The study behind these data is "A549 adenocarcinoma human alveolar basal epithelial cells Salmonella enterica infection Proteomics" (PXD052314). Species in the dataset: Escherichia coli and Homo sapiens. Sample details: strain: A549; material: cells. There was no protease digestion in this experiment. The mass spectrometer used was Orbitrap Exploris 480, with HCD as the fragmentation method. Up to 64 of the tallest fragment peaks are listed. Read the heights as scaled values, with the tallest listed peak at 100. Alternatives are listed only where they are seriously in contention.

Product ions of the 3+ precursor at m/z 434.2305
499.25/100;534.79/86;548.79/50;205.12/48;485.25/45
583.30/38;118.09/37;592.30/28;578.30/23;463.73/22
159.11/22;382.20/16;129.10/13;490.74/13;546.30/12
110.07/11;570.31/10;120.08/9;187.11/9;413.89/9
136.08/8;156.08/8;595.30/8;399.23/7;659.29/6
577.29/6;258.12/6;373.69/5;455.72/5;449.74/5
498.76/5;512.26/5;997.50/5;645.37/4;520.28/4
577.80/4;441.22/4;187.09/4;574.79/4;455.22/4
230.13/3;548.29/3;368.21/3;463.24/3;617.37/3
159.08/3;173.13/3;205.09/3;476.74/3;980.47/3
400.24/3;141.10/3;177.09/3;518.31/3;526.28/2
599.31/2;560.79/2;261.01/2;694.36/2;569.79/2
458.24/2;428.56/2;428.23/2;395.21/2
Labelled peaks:
  118.09 y1
  205.12 y2
  400.24 b3
  382.20 b6^2+
  463.73 b7^2+
  997.50 b8
  499.25 b8^2+
  548.79 b9^2+
  592.30 b10^2+
  187.11 y2-H2O
  520.28 b4-NH3
  373.69 b6-NH3^2+
  455.22 b7-NH3^2+
  980.47 b8-NH3
  490.74 b8-NH3^2+
  583.30 b10-H2O^2+
  428.23 precursor-H2O^3+
  110.07 immonium H
  136.08 immonium Y
  428.56 precursor-H2O^3+ iso1
Matches:
  SRRHPEYAVSV 99%
Calculated mass: 1299.6684 Da
Error: +1.0 ppm
Backbone bonds with an ion: 6 of 10
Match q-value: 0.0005
Taxon: Bos taurus
Residues whose order the peaks leave open: S1-R3, H4-E6
Looks chimeric with: RELFVM(ox)AREH [z=3] - y1 156.08, b3 399.23, y3 441.22, y4 512.26, b4 546.30, b5 645.37, y5 659.29